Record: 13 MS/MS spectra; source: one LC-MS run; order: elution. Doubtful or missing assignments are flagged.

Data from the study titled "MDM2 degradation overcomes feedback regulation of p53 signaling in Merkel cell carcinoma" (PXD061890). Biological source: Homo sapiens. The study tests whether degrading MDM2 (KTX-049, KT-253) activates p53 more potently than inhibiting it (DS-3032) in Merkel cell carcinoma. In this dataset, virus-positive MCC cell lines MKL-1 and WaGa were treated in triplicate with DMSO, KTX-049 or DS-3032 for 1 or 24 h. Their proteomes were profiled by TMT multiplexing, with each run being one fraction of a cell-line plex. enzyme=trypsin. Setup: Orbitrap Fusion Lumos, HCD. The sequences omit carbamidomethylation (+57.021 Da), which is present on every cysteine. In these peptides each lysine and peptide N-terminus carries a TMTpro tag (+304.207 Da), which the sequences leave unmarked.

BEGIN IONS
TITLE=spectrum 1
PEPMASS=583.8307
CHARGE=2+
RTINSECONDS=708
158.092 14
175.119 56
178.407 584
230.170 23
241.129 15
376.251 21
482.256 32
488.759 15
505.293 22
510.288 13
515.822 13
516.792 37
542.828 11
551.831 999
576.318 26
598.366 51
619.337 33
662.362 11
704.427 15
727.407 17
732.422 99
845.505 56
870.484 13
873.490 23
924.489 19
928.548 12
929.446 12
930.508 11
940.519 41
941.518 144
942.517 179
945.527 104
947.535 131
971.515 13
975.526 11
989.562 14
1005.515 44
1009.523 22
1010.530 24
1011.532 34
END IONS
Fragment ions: [(175.119, "y1 +R"), (662.362, "y6"), (376.251, "b1 +A"), (505.293, "b2 +E"), (619.337, "b4 +GG"), (732.422, "b5 +L"), (845.505, "b6 +L"), (158.092, "y1-NH3"), (598.366, "y6-CH4SO"), (727.407, "y7-CH4SO"), (704.427, "a5"), (551.831, "p-CH4SO^2")]
Best hit: AEGGLLM[+15.9949]R
Confidence: 0.90
Other candidates: none found
Molecular formula: C43[13C]7H88N12[15N]2O15S | Calculated mass: 1165.6450 Da | Cleavages seen: 6 of 7

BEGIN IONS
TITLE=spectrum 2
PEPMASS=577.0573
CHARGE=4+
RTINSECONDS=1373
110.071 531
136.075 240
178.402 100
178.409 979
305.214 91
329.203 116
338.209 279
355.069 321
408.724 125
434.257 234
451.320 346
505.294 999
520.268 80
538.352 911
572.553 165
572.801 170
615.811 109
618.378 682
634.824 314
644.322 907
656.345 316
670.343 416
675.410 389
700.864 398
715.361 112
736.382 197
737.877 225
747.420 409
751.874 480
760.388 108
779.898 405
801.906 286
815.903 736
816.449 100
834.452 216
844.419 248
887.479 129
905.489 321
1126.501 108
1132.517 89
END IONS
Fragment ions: -
Best hit: not identified

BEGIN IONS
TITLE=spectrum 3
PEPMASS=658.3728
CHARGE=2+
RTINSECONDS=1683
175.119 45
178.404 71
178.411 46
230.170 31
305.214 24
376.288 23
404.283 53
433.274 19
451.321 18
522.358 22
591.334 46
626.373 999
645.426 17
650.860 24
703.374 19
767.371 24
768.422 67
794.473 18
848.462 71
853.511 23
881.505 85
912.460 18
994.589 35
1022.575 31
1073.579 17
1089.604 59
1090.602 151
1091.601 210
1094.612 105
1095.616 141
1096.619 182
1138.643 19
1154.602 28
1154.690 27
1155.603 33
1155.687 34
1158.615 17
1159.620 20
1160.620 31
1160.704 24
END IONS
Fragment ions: [(175.119, "y1 +R"), (912.460, "y8"), (404.283, "b1 +V"), (768.422, "b5"), (881.505, "b6 +L"), (994.589, "b7 +L"), (848.462, "y8-CH4SO"), (376.288, "a1"), (853.511, "a6"), (626.373, "p-CH4SO^2"), (305.214, "intact tag")]
Best hit: VSYGGLLM[+15.9949]R
Confidence: 0.65
Other candidates: none found

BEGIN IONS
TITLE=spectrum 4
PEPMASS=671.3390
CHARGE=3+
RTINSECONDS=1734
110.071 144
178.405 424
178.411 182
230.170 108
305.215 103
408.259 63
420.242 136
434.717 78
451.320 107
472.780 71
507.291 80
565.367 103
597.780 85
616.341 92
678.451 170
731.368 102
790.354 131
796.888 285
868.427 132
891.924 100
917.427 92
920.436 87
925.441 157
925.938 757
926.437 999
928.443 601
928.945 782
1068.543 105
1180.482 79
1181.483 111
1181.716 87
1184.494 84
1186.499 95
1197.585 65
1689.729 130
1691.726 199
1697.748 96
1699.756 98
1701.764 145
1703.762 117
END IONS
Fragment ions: -
Best hit: unassigned

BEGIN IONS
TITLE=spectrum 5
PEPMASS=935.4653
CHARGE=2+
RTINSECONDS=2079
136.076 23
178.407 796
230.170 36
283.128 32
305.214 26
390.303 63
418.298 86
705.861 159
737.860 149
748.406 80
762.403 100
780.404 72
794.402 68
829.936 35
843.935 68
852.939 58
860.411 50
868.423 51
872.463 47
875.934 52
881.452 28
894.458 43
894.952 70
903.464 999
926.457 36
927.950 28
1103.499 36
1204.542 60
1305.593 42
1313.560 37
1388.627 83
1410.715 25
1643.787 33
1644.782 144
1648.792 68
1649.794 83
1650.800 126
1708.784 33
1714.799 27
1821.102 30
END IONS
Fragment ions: [(283.128, "y2 +YT"), (1103.499, "y9"), (1204.542, "y10 +T"), (1305.593, "y11 +T"), (418.298, "b1 +L"), (1388.627, "y12-CH4SO"), (1410.715, "b10-CH4SO"), (390.303, "a1"), (903.464, "p-CH4SO^2"), (926.457, "p-H2O^2"), (136.076, "imm. Y"), (305.214, "intact tag")]
Best hit: LM[+15.9949]TTNEIQSNIYT with a sodium ion in place of a proton (+21.982 Da); the site is not settled
Confidence: 0.40
Other candidates: none found

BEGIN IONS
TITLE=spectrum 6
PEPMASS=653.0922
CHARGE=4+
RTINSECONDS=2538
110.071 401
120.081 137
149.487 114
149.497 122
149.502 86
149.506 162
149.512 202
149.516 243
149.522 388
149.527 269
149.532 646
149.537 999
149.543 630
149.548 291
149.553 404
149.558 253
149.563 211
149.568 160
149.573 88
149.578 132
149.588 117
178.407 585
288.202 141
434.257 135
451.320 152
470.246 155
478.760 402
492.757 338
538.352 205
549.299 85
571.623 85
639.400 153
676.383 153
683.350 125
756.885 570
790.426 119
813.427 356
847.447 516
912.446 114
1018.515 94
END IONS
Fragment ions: [(451.320, "y1 +K"), (538.352, "y2 +S"), (639.400, "y3 +T"), (683.350, "y9^2"), (756.885, "y10^2 +F"), (813.427, "y11^2 +I"), (434.257, "b1 +E"), (676.383, "b3 +IE"), (790.426, "b4 +N"), (847.447, "b5 +G"), (492.757, "b6^2 +H"), (549.299, "b7^2 +I"), (912.446, "b13^2"), (110.071, "imm. H"), (120.081, "imm. F")]
Best hit: EIENGHIFTVNDQFTSK with a sodium ion in place of a proton (+21.982 Da) (unlocalised)
Confidence: 0.90
Other candidates: none found

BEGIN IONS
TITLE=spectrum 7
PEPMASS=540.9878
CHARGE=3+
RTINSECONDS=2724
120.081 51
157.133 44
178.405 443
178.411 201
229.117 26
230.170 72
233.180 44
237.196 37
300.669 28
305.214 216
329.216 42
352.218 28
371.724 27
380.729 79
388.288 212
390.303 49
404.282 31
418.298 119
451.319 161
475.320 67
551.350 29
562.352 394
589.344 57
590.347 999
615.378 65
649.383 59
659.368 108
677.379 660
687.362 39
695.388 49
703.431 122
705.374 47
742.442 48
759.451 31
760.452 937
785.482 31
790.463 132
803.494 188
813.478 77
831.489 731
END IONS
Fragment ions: [(451.319, "y1 +K"), (562.352, "y2 +E[-18.0106]"), (677.379, "y3 +D"), (790.463, "y4 +I"), (418.298, "b1 +L"), (475.320, "b2 +G"), (590.347, "b3 +D"), (703.431, "b4 +L"), (760.452, "b5 +G"), (831.489, "b6 +A"), (659.368, "y3-H2O"), (742.442, "b5-H2O"), (813.478, "b6-H2O"), (390.303, "a1"), (803.494, "a6"), (229.117, "DL internal"), (305.214, "intact tag")]
Best hit: LGDLGAIDE[-18.0106]K
Confidence: 0.85
Other candidates: none found
Molecular formula: C60[13C]14H123N13[15N]4O22 | Calculated mass: 1619.9380 Da | Cleavages seen: 9 of 9

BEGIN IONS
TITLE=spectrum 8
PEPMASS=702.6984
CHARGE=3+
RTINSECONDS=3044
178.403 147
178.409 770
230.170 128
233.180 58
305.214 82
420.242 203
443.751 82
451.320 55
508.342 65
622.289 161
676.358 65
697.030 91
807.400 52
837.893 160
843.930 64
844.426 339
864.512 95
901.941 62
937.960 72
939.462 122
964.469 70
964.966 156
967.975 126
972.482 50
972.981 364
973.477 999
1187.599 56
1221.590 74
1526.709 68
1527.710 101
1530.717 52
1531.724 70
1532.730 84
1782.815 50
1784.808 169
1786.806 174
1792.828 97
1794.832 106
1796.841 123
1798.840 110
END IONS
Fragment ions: -
Best hit: unidentified

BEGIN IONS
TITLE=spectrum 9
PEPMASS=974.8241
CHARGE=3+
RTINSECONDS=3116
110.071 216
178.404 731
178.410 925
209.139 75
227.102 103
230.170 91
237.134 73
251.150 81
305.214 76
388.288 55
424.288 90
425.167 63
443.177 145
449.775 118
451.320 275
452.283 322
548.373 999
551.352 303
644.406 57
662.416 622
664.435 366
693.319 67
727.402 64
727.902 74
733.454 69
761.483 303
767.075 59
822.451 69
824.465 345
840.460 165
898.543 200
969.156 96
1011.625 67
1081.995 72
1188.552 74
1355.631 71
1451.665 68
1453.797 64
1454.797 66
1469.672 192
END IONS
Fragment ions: [(451.320, "y1 +K"), (548.373, "y2 +P"), (662.416, "y3 +N"), (761.483, "y4 +V"), (898.543, "y5 +H"), (449.775, "y5^2"), (1011.625, "y6 +L"), (1453.797, "y10"), (727.402, "y10^2"), (452.283, "b1 +F"), (551.352, "b2 +V"), (664.435, "b3 +L"), (824.465, "b4 +C"), (1355.631, "b8"), (1469.672, "b9 +N"), (644.406, "y3-H2O"), (1451.665, "b9-H2O"), (424.288, "a1"), (969.156, "p-NH3^3"), (209.139, "HV-CO internal"), (227.102, "PE internal"), (237.134, "HV internal"), (251.150, "LH internal"), (443.177, "PETD internal"), (693.319, "PETDLH internal"), (110.071, "imm. H"), (305.214, "intact tag"), (727.902, "y10^2 M+1"), (1454.797, "y10 M+1")]
Best hit: FVLCP[+15.9949]ECENPETDLHVNPK
Confidence: 0.70
Other candidates: none found

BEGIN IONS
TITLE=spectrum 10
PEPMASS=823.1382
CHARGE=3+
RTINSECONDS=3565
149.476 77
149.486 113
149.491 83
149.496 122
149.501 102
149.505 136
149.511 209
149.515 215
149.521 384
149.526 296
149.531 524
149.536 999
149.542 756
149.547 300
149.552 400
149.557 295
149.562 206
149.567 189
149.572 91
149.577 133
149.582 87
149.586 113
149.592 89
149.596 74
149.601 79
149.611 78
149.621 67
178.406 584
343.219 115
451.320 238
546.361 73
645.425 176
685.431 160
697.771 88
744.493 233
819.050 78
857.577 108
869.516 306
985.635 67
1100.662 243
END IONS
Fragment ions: [(451.320, "y1 +K"), (685.431, "y3 +PH"), (343.219, "y3^2"), (869.516, "y5 +PS"), (546.361, "b3 +ALG"), (645.425, "b4 +V"), (744.493, "b5 +V"), (857.577, "b6 +L"), (985.635, "b7 +Q"), (1100.662, "b8 +D")]
Best hit: ALGVVLQDPNTWPSPHK
Confidence: 0.99
Other candidates: none found
Molecular formula: C101[13C]14H181N25[15N]4O30 | Calculated mass: 2466.3880 Da | Cleavages seen: 9 of 16

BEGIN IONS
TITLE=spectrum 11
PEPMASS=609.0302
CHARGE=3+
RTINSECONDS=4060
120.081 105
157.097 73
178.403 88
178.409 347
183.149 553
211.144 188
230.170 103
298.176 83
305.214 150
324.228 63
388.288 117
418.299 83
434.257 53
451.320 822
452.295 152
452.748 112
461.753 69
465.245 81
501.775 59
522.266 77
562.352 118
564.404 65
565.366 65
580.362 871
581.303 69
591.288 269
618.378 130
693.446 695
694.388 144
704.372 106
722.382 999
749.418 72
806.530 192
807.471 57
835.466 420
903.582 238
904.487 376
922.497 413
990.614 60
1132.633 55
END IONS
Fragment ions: [(451.320, "y1 +K"), (580.362, "y2 +E"), (693.446, "y3 +L"), (806.530, "y4 +L"), (903.582, "y5 +P"), (452.295, "y5^2"), (990.614, "y6 +S"), (465.245, "b1 +C"), (522.266, "b2 +G"), (722.382, "b4 +SL"), (835.466, "b5 +L"), (922.497, "b6 +S"), (1132.633, "b8 +PL"), (562.352, "y2-H2O"), (591.288, "b3-H2O"), (704.372, "b4-H2O"), (904.487, "b6-H2O"), (581.303, "a3"), (694.388, "a4"), (807.471, "a5"), (183.149, "PL-CO internal"), (211.144, "PL internal"), (298.176, "LSP internal"), (324.228, "PLL internal"), (305.214, "intact tag")]
Best hit: CGSLLSPLLEK
Confidence: 0.99
Other candidates: none found
Molecular formula: C69[13C]14H143N15[15N]4O23S | Calculated mass: 1824.0676 Da | Cleavages seen: 9 of 10

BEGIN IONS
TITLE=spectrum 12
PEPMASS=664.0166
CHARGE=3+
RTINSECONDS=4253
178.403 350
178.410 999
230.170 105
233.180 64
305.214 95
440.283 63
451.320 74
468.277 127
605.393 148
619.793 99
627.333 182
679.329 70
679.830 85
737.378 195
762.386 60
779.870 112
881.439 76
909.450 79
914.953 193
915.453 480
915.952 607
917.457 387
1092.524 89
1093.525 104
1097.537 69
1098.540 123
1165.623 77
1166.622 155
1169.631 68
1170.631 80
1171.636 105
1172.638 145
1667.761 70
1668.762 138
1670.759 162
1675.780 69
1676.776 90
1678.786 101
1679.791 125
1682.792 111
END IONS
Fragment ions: -
Best hit: unassigned

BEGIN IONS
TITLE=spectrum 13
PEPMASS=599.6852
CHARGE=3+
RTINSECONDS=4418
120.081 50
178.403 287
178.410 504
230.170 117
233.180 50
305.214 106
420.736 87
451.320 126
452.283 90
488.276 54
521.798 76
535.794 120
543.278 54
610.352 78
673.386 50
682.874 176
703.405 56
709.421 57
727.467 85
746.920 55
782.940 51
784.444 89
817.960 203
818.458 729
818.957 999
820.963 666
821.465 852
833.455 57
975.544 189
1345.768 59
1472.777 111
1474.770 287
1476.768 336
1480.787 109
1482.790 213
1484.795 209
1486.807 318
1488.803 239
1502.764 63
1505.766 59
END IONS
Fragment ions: [(451.320, "y1 +K"), (727.467, "y3 +YL"), (975.544, "y5 +PE[+21.9819]"), (488.276, "y5^2"), (1345.768, "y9"), (673.386, "y9^2"), (452.283, "b1 +F"), (610.352, "b3 +AS"), (709.421, "b4 +V"), (120.081, "imm. F"), (305.214, "intact tag")]
Best hit: FASVLPEYLK + a sodium ion in place of a proton (+21.982 Da) (site open)
Confidence: 0.40
Other candidates: none found